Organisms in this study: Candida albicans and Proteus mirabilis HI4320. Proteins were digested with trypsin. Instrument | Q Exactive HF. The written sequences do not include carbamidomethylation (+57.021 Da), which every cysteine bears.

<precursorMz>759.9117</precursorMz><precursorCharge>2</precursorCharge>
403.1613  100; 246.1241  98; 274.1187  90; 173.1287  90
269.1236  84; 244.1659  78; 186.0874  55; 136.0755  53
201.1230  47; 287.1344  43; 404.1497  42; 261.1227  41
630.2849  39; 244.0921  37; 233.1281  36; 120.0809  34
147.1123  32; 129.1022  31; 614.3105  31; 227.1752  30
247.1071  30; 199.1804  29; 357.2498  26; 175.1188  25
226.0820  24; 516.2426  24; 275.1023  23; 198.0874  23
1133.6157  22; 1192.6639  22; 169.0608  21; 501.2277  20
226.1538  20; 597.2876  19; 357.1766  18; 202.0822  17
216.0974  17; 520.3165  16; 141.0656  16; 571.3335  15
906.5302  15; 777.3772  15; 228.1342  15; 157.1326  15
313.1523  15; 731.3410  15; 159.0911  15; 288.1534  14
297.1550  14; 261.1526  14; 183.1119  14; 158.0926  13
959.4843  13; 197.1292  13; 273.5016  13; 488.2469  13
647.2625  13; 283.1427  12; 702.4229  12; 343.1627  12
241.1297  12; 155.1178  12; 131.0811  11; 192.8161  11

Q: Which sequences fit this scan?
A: ANTVSDNLALYLPK
Confidence: 99%

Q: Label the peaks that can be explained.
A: y1-H2O at 129.1022 | imm Y at 136.0755 | y1 at 147.1123 | a2 at 158.0926 | b2-NH3 at 169.0608 | b2 at 186.0874 | y2-H2O at 226.1538 | y2 at 244.1659 | b3-H2O at 269.1236 | b3 at 287.1344 | internal-TVS at 288.1534 | internal-DNL at 343.1627 | y3 at 357.2498 | y4 at 520.3165 | y10 at 1133.6157